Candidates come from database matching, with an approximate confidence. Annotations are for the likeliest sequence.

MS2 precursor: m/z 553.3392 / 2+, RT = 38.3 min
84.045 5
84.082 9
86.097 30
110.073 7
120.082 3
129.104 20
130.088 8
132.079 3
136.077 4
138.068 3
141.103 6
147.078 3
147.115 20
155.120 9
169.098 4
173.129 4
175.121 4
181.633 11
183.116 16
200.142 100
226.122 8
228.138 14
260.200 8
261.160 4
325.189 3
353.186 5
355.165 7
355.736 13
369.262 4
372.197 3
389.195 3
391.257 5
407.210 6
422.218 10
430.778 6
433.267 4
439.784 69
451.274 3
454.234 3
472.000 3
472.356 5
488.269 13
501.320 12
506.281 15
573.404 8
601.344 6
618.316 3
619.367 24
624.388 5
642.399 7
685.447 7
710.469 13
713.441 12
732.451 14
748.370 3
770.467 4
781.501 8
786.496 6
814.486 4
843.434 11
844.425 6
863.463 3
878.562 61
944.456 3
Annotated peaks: [(147.115, "y1 +K"), (260.200, "y2 +I"), (472.356, "y4 +VI"), (573.404, "y5 +T"), (710.469, "y6 +H"), (355.736, "y6++"), (781.501, "y7 +A"), (391.257, "y7++"), (878.562, "y8 +P"), (439.784, "y8++"), (228.138, "b2 +NL"), (325.189, "b3 +P"), (129.104, "y1-H2O"), (130.088, "y1-NH3"), (430.778, "y8-H2O++"), (200.142, "a2"), (141.103, "int. PA-CO"), (169.098, "int. PA"), (407.210, "int. PAHT"), (451.274, "int. HTVI"), (506.281, "int. PAHTV"), (619.367, "int. PAHTVI"), (84.082, "immonium K-NH3"), (86.097, "immonium L/I"), (110.073, "immonium H")]
Putative IDs: {"NLPAHTVIIK": "99%"}
PTMs: none
Chemical formula: C51H88N14O13
Precursor mass error: -1.5 ppm
Bonds covered: 7 of 9
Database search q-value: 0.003
Precursor neutral mass: 1104.664 Da

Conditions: Taxonomy: Arabidopsis thaliana. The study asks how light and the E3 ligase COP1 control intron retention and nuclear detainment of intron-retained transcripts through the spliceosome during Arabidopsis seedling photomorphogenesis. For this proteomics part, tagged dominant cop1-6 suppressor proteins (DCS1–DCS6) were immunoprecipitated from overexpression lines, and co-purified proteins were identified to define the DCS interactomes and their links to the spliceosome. Experimental condition: genotype: DCS3 overexpression (HA tag); treatment: immunoprecipitation bait DCS3 (HA tag). enzyme=trypsin. Acquisition: HCD on Orbitrap Fusion.